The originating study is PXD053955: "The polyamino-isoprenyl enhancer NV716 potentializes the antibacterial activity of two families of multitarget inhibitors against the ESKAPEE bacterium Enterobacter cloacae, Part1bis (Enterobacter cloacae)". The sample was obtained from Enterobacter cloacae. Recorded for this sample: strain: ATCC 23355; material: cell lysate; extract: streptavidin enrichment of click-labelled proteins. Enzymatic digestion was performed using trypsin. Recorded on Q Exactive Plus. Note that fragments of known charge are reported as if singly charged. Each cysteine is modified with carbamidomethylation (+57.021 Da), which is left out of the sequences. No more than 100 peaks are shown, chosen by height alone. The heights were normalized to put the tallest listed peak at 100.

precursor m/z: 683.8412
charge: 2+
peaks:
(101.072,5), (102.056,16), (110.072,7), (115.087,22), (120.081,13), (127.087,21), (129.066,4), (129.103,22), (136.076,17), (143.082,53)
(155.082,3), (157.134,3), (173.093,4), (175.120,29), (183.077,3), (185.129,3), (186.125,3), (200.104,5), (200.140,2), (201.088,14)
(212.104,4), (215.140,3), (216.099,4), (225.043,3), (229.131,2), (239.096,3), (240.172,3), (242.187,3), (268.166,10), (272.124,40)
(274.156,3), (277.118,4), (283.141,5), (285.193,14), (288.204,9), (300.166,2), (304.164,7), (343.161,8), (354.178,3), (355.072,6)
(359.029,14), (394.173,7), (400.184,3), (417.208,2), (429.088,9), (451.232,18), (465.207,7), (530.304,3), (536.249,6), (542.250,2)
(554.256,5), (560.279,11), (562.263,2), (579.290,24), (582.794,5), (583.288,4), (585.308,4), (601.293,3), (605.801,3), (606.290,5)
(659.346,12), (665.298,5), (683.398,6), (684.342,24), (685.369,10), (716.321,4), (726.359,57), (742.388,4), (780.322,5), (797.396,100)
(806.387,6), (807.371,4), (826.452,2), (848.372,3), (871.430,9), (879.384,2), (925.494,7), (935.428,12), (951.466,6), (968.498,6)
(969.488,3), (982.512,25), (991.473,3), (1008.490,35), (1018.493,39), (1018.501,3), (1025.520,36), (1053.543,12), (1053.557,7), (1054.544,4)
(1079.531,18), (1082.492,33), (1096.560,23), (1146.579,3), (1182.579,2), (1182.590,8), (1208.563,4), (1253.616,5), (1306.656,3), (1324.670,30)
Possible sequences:
* IK(carb)FEM(ox)EQNLR | speculative
* (carb)-IKFEM(ox)EQNLR | speculative
The peaks do not settle the modification site.
Ion assignments (top candidate): 175.120 -> y1 | 288.204 -> y2 | 530.304 -> y4 | 659.346 -> y5 | 806.387 -> y6 | 935.428 -> y7 | 1082.492 -> y8 | 1253.616 -> y9 | 285.193 -> b2 | 742.388 -> y6-CH4SO | 871.430 -> y7-CH4SO | 1018.501 -> y8-CH4SO | 268.166 -> b2-NH3 | 101.072 -> immonium Q | 102.056 -> immonium E | 120.081 -> immonium F